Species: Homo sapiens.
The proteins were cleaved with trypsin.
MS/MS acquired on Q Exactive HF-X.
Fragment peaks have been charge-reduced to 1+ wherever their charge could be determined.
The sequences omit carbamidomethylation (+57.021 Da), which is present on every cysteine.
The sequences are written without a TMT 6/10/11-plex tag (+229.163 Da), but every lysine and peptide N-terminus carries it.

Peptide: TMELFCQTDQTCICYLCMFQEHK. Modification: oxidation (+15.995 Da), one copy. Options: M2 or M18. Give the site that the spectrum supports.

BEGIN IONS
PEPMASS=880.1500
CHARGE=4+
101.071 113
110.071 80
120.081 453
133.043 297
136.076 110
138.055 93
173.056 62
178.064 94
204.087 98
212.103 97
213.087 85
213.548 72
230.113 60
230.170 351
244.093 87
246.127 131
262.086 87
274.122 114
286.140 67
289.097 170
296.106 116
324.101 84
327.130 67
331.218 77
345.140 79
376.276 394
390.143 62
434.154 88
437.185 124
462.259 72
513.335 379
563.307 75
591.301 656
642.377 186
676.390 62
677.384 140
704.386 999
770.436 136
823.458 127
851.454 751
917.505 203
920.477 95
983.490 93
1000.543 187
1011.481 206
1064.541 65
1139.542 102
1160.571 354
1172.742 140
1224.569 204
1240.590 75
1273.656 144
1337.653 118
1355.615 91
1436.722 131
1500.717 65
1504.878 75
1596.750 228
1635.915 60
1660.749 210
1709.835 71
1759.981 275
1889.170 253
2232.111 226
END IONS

The modification is located at M18, i.e. TMELFCQTDQTCICYLCM[Oxidation]FQEHK. The signal assigned to b3 at 591.301, b4 at 704.386 and b5 at 851.454 is compatible with M18 and not with M2.

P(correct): 99%
Peaks accounted for: b4 704.39, b5 851.45, b3 591.30, imm F 120.08, y1 376.28, y2 513.34, y7-CH4SO 1160.57, intact tag 230.17, imm C(cam) 133.04, y10-CH4SO 1596.75, y10 1660.75, b6 1011.48, y7 1224.57, y5 917.51, y6-CH4SO 1000.54, y3 642.38, int(CQ) 289.10, y8-CH4SO 1273.66, y4 770.44, y9-CH4SO 1436.72, int(CI-CO) 246.13, a5 823.46, int(ICY) 437.19, y8 1337.65, int(CY-CO) 296.11, int(CI) 274.12, imm Q 101.07, imm Y 136.08, b7 1139.54, int(QT-H2O) 212.10, a6 983.49, b9 1355.62, int(CIC) 434.15, int(TC) 262.09, int(DQ) 244.09, int(CY) 324.10, imm H 110.07, int(QTD) 345.14, b1 331.22, b8 1240.59, a3 563.31, b2 462.26, y11-CH4SO 1709.84, int(QTD-H2O) 327.13, y6 1064.54, y9 1500.72, a4 676.39, int(CQT) 390.14, int(QT) 230.11